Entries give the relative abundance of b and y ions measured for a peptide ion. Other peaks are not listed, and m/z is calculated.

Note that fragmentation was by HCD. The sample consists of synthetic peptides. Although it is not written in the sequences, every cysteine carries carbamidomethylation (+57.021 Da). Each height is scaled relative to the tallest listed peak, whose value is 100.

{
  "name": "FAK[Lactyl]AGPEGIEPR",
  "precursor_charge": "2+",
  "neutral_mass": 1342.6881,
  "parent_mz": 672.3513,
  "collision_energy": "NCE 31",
  "moz": [175.12, 219.11, 272.17, 399.21, 401.21, 419.23, 427.72, 490.27, 514.30, 547.29, 563.30, 571.32, 585.30, 700.36, 797.42, 830.40, 854.44, 925.47, 943.49, 1072.53, 1125.59],
  "height": [33, 12, 78, 6, 24, 79, 4, 9, 3, 1, 11, 23, 1, 5, 33, 3, 99, 100, 2, 1, 16],
  "ion": ["y1", "b2", "y2", "y7 2+", "y3", "b3", "y8 2+", "b4", "y4", "b5", "y10 2+", "y5", "b11 2+", "y6", "y7", "b8", "y8", "y9", "b9", "b10", "y10"]
}

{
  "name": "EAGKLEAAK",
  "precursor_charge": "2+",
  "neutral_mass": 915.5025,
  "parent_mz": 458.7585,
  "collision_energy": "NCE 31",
  "moz": [147.11, 201.09, 218.15, 250.15, 258.11, 358.72, 386.20, 499.29, 531.31, 628.33, 659.41, 716.43, 770.40],
  "height": [100, 6, 14, 2, 13, 3, 18, 16, 61, 7, 1, 2, 7],
  "ion": ["y1", "b2", "y2", "b5 2+", "b3", "y7 2+", "b4", "b5", "y5", "b6", "y6", "y7", "b8"]
}

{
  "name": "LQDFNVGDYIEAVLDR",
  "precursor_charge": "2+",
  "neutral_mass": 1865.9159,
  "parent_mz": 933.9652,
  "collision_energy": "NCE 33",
  "moz": [175.12, 242.15, 290.15, 357.18, 403.23, 502.30, 504.25, 573.34, 618.29, 702.38, 717.36, 815.46, 889.41, 978.53, 1052.47, 1093.55, 1150.57, 1249.64, 1363.69, 1510.75, 1625.78, 1753.84],
  "height": [23, 19, 4, 24, 11, 6, 2, 16, 3, 13, 4, 10, 1, 32, 1, 12, 100, 26, 24, 11, 22, 1],
  "ion": ["y1", "b2", "y2", "b3", "y3", "y4", "b4", "y5", "b5", "y6", "b6", "y7", "b8", "y8", "b9", "y9", "y10", "y11", "y12", "y13", "y14", "y15"]
}

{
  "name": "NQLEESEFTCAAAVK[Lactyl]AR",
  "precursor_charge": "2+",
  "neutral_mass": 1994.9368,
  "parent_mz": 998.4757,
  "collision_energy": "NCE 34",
  "moz": [175.12, 243.11, 246.16, 356.19, 446.27, 485.24, 545.34, 616.38, 687.41, 758.45],
  "height": [35, 100, 19, 47, 40, 12, 12, 28, 24, 23],
  "ion": ["y1", "b2", "y2", "b3", "y3", "b4", "y4", "y5", "y6", "y7"]
}

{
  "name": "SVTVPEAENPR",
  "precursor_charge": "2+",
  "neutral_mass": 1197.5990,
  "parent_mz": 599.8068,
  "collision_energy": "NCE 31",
  "moz": [175.12, 187.11, 272.17, 288.16, 386.21, 387.22, 406.70, 456.23, 515.26, 586.29, 715.34, 812.39, 813.40, 911.46, 1012.51, 1024.49],
  "height": [12, 21, 16, 28, 4, 4, 28, 2, 2, 5, 3, 100, 29, 3, 9, 1],
  "ion": ["y1", "b2", "y2", "b3", "y3", "b4", "y7 2+", "y8 2+", "y4", "y5", "y6", "y7", "b8", "y8", "y9", "b10"]
}

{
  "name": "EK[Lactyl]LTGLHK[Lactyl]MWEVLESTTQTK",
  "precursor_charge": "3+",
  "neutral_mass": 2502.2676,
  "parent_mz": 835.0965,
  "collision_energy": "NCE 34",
  "moz": [147.11, 248.16, 330.17, 376.22, 426.23, 443.25, 477.27, 526.29, 578.31, 665.35, 684.85, 749.37, 794.39, 851.46, 907.47, 1006.54, 1031.02, 1051.58, 1087.56, 1135.58, 1182.62, 1321.66, 1452.70, 1497.74, 1652.82],
  "height": [27, 31, 57, 21, 15, 21, 33, 38, 36, 94, 11, 10, 100, 13, 88, 62, 9, 9, 15, 33, 25, 22, 32, 21, 13],
  "ion": ["y1", "y2", "b2", "y3", "b7 2+", "b3", "y4", "b8 2+", "y5", "y6", "b10 2+", "b11 2+", "y7", "b7", "y8", "y9", "y17 2+", "b8", "y18 2+", "y10", "b9", "y11", "y12", "b11", "y13"]
}

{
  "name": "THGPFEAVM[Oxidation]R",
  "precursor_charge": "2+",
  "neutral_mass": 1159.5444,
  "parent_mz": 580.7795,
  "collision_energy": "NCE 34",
  "moz": [175.12, 239.11, 296.14, 322.15, 421.22, 461.73, 492.26, 493.72, 530.26, 621.30, 669.30, 740.34, 768.37, 865.42, 922.45],
  "height": [23, 100, 34, 1, 2, 3, 7, 3, 13, 4, 2, 2, 4, 21, 53],
  "ion": ["y1", "b2", "b3", "y2", "y3", "y8 2+", "y4", "b9 2+", "y9 2+", "y5", "b6", "b7", "y6", "y7", "y8"]
}

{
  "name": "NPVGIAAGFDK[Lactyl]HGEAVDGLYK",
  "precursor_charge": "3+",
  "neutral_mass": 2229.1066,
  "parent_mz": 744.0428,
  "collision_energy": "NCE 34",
  "moz": [147.11, 212.10, 310.18, 311.17, 368.19, 476.24, 480.28, 481.28, 544.77, 595.31, 644.83, 694.38, 702.34, 733.36, 775.88, 804.39, 839.91, 875.43, 875.92, 894.46, 931.97, 951.48, 960.48, 960.98, 1088.54, 1288.65, 1403.68, 1607.77],
  "height": [97, 62, 94, 77, 35, 9, 72, 18, 22, 26, 34, 13, 13, 22, 17, 63, 85, 92, 92, 20, 15, 100, 75, 83, 62, 22, 12, 18],
  "ion": ["y1", "b2", "y2", "b3", "b4", "y9 2+", "y4", "b5", "y10 2+", "y5", "y11 2+", "y6", "y12 2+", "b14 2+", "y13 2+", "y14 2+", "y15 2+", "y16 2+", "b17 2+", "y8", "y17 2+", "y9", "y18 2+", "b19 2+", "y10", "y11", "y12", "y14"]
}

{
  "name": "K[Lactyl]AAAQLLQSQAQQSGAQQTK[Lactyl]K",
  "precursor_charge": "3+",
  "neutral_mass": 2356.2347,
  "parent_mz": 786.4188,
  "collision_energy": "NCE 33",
  "moz": [147.11, 271.65, 272.16, 328.19, 343.20, 347.23, 384.73, 414.23, 448.28, 448.76, 460.25, 492.28, 542.29, 556.31, 576.34, 591.83, 623.82, 655.38, 704.39, 768.46, 775.43, 832.45, 896.52, 919.48, 983.55, 1047.54, 1111.61, 1175.60, 1182.65, 1246.64, 1374.70, 1461.73],
  "height": [18, 3, 24, 7, 46, 30, 25, 13, 38, 7, 4, 8, 38, 4, 27, 15, 4, 91, 20, 39, 17, 72, 22, 100, 5, 42, 4, 24, 6, 34, 3, 16],
  "ion": ["y1", "b5 2+", "b2", "b6 2+", "b3", "y2", "b7 2+", "b4", "y3", "b8 2+", "y8 2+", "b9 2+", "b5", "b10 2+", "y4", "b11 2+", "y11 2+", "b6", "y5", "b7", "y6", "y7", "b8", "y8", "b9", "y9", "b10", "y10", "b11", "y11", "y12", "y13"]
}

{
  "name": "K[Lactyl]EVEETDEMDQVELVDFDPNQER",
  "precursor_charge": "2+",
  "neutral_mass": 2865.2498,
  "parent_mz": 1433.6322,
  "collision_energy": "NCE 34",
  "moz": [175.12, 304.16, 330.17, 429.23, 558.28, 643.32, 758.34, 905.41, 1020.44, 1119.51, 1232.59, 1361.63, 1460.70],
  "height": [9, 2, 20, 16, 3, 100, 8, 11, 17, 5, 7, 6, 3],
  "ion": ["y1", "y2", "b2", "b3", "b4", "y5", "y6", "y7", "y8", "y9", "y10", "y11", "y12"]
}

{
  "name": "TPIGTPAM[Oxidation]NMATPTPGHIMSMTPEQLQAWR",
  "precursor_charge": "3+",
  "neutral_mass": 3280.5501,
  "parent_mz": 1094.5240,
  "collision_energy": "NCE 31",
  "moz": [175.12, 199.11, 312.19, 361.20, 369.21, 432.24, 470.26, 514.27, 560.29, 564.79, 567.31, 638.35, 673.38, 795.89, 801.44, 846.40, 864.42, 902.94, 941.46, 1011.98, 1027.53, 1030.47, 1040.51, 1091.03, 1101.51, 1126.55, 1128.02, 1128.58, 1176.55, 1202.55, 1241.07, 1249.09, 1259.62, 1299.61, 1322.61, 1346.65, 1358.13, 1400.65, 1406.66, 1425.67, 1457.18, 1477.69, 1485.69, 1542.23, 1554.73, 1590.76, 1590.78, 1691.79, 1727.84, 1784.86, 1804.87, 1881.91],
  "height": [57, 61, 40, 11, 59, 14, 87, 10, 12, 3, 2, 10, 9, 2, 13, 33, 20, 3, 64, 4, 100, 6, 52, 10, 10, 1, 1, 43, 5, 17, 1, 1, 20, 2, 10, 45, 7, 15, 100, 4, 1, 53, 17, 10, 3, 12, 12, 1, 1, 2, 1, 12],
  "ion": ["y1", "b2", "b3", "y2", "b4", "y3", "b5", "y8 2+", "y4", "y9 2+", "b6", "b7", "y5", "y13 2+", "y6", "b17 2+", "y14 2+", "b18 2+", "y16 2+", "b20 2+", "y8", "b10", "y18 2+", "y19 2+", "b11", "y20 2+", "b22 2+", "y9", "b23 2+", "b12", "b24 2+", "y22 2+", "y10", "b13", "y23 2+", "y11", "y24 2+", "b14", "y25 2+", "b27 2+", "y26 2+", "y12", "y27 2+", "y28 2+", "b16", "y29 2+", "y13", "b17", "y14", "y15", "b18", "y16"]
}

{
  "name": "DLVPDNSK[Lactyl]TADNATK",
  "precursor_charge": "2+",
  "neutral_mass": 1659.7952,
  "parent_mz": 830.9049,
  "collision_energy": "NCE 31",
  "moz": [147.11, 229.12, 248.16, 319.20, 328.19, 425.24, 433.24, 540.27, 557.27, 618.79, 619.30, 667.32, 716.85, 720.35, 741.34, 773.39, 920.47, 1007.50, 1113.54, 1121.54, 1236.57, 1333.62, 1432.69],
  "height": [19, 100, 16, 3, 9, 1, 11, 1, 1, 1, 9, 62, 9, 22, 1, 1, 9, 7, 1, 7, 8, 51, 1],
  "ion": ["y1", "b2", "y2", "y3", "b3", "b4", "y4", "b5", "b10 2+", "y11 2+", "y6", "y12 2+", "y13 2+", "y7", "b7", "y14 2+", "y8", "y9", "b10", "y10", "y11", "y12", "y13"]
}

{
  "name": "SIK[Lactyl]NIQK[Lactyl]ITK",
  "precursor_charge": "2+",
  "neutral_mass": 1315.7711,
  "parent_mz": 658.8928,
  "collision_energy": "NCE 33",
  "moz": [147.11, 201.12, 248.16, 361.24, 401.24, 515.28, 558.83, 561.36, 628.37, 689.42, 756.43, 802.50, 916.55, 1116.66],
  "height": [33, 23, 31, 17, 39, 8, 23, 32, 8, 55, 17, 41, 100, 76],
  "ion": ["y1", "b2", "y2", "y3", "b3", "b4", "y8 2+", "y4", "b5", "y5", "b6", "y6", "y7", "y8"]
}